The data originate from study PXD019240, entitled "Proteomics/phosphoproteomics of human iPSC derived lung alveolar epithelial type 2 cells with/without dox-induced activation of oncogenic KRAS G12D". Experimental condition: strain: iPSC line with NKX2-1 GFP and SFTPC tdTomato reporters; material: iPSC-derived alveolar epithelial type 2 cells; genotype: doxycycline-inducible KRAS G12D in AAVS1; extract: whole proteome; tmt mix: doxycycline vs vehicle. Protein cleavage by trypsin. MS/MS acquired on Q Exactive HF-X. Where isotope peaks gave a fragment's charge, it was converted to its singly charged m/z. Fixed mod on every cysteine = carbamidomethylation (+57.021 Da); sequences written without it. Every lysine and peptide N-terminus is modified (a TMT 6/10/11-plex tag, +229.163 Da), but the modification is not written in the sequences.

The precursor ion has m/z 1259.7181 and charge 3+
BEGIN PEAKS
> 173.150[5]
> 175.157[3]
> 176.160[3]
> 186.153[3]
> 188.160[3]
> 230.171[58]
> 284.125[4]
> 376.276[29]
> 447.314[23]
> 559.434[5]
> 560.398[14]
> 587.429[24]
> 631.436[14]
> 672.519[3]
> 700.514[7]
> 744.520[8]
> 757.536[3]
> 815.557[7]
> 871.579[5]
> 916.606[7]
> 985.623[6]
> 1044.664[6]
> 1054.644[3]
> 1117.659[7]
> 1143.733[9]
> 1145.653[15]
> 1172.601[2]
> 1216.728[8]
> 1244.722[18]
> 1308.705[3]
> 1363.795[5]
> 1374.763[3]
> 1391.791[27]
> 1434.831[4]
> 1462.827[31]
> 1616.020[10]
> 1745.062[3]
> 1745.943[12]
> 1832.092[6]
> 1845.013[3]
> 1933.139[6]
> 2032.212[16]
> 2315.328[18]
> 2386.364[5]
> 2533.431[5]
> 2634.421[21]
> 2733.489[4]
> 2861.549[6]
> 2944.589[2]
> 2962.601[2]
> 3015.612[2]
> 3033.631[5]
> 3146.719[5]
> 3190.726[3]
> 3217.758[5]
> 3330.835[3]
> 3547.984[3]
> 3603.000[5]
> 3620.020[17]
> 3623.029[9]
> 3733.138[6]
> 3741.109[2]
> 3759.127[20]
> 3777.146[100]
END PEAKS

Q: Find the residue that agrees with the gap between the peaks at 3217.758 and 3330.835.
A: The spacing comes out at 113.077. That corresponds to leucine or isoleucine (L/I), residue mass 113.084.

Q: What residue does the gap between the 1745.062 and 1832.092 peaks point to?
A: Spacing 87.030 -> serine (S), residue mass 87.032.

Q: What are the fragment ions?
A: 376.276 (y1 +K), 447.314 (y2 +A), 560.398 (y3 +L), 631.436 (y4 +A), 744.520 (y5 +L), 815.557 (y6 +A), 916.606 (y7 +T), 1044.664 (y8 +Q), 1143.733 (y9 +V), 1616.020 (y11 +KD), 1745.062 (y12 +E), 1832.092 (y13 +S), 1933.139 (y14 +T), 2032.212 (y15 +V), 2315.328 (y18 +PAD), 2386.364 (y19 +A), 2533.431 (y20 +F), 3190.726 (y26), 587.429 (b1 +K), 700.514 (b2 +L), 757.536 (b3 +G), 871.579 (b4 +N), 985.623 (b5 +N), 1145.653 (b6 +C), 1244.722 (b7 +V), 1391.791 (b8 +F), 1462.827 (b9 +A), 1745.943 (b12 +PAD), 1845.013 (b13 +V), 2634.421 (b18), 2733.489 (b19 +V), 2861.549 (b20 +Q), 2962.601 (b21 +T), 3033.631 (b22 +A), 3146.719 (b23 +L), 3217.758 (b24 +A), 3330.835 (b25 +L), 1374.763 (b8-NH3), 1308.705 (b18-H2O 2+), 2944.589 (b21-H2O), 3015.612 (b22-H2O), 559.434 (a1), 672.519 (a2), 1117.659 (a6), 1216.728 (a7), 1363.795 (a8), 1434.831 (a9), 3777.146 (precursor), 284.125 (internal-PAD), 230.171 (tag ion)

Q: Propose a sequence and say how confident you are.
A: KLGNNCVFAPADVTSEKDVQTALALAK
Confidence: firm

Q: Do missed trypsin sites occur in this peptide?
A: 2, C-terminal to K1 and K17.

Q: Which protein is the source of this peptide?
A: 3-hydroxyacyl-CoA dehydrogenase type-2 (HSD17B10, Q99714), residues 53 to 79.

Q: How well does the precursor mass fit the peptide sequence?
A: The error is +0.2 ppm relative to the theoretical m/z of 1259.7179.

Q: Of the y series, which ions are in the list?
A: y1, y2, y3, y4, y5, y6, y7, y8, y9, y11, y12, y13, y14, y15, y18, y19, y20 and y26.